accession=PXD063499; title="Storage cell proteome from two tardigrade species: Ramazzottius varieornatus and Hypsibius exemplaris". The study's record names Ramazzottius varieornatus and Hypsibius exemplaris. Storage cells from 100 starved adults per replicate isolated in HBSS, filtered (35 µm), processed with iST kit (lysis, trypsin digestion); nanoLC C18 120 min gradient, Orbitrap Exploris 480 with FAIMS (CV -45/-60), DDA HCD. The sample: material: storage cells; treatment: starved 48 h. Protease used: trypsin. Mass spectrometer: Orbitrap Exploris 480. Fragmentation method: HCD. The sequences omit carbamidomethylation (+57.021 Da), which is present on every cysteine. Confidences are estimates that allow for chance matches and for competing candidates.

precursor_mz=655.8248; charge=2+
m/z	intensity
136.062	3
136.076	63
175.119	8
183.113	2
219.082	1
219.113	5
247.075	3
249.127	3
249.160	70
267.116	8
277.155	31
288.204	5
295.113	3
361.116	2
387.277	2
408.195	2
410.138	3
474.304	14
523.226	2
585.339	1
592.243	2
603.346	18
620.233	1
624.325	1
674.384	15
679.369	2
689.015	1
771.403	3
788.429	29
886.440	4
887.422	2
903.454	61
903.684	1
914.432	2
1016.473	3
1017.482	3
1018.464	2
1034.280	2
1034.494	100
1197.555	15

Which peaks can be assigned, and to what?
175.12: y1 +R; 288.20: y2 +I; 474.30: y4 +SV; 603.35: y5 +E; 674.38: y6 +A; 788.43: y7 +N; 903.45: y8 +D; 1034.49: y9 +M; 1197.56: y10 +Y; 277.16: b2 +LY; 408.20: b3 +M; 523.23: b4 +D; 585.34: y5-H2O; 771.40: y7-NH3; 620.23: b5-NH3; 249.16: a2; 219.08: MD-CO internal; 247.08: MD internal; 267.12: YM-CO internal; 295.11: YM internal; 361.12: MDN internal; 410.14: YMD internal; 136.08: imm(Y)

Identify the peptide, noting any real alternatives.
  LYMDNAESVIR	0.99